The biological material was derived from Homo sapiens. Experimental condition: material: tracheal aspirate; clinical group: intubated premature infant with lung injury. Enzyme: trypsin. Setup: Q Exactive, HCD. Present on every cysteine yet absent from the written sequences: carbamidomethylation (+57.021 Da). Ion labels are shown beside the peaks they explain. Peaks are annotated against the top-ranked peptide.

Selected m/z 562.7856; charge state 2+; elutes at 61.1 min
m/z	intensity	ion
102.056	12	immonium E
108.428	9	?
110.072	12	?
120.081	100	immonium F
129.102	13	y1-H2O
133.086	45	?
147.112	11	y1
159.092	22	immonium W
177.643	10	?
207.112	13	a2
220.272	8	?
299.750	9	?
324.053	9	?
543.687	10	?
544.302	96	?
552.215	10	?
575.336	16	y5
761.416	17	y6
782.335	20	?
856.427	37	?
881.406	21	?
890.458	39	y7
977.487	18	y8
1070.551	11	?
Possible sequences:
  FSEWLESVK (prob. 0.99)
Modified residues: none
Formula: C53H77N11O16
Error: +1.5 ppm
Share of listed intensity explained: 46%
Protein's organism: Homo sapiens
Observed mass: 1123.557 Da